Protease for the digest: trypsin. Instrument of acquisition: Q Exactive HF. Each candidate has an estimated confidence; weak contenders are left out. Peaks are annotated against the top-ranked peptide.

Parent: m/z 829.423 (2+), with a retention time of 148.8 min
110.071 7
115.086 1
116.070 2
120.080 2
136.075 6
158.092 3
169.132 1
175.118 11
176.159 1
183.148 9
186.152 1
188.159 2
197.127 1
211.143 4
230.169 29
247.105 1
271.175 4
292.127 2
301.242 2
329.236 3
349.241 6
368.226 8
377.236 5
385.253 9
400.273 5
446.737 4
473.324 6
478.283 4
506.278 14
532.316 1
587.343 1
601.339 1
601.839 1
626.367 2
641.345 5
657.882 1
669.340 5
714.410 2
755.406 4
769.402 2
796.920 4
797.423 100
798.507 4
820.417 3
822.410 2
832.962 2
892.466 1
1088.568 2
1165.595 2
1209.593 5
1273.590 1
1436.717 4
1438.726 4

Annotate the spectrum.
175.118: y1 +R
385.253: y3 +PI
714.410: y6 +SLE
377.236: b1 +(tmt)-F
506.278: b2 +E
669.340: b3 +Y
1273.590: b8
158.092: y1-NH3
271.175: y2-NH3
368.226: y3-NH3
1088.568: y9-CH4SO
1209.593: b8-CH4SO
349.241: a1
478.283: a2
641.345: a3
797.423: precursor-CH4SO²⁺
820.417: precursor-H2O²⁺
120.080: imm F
136.075: imm Y
230.169: tag ion

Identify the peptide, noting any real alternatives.
1) (tmt)-FEYQM(ox)SLEPIR: 99%

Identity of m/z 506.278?
m/z 506.278 = b2; the first 2 residues (FE), charge 1+.

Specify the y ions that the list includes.
y1, y3 and y6.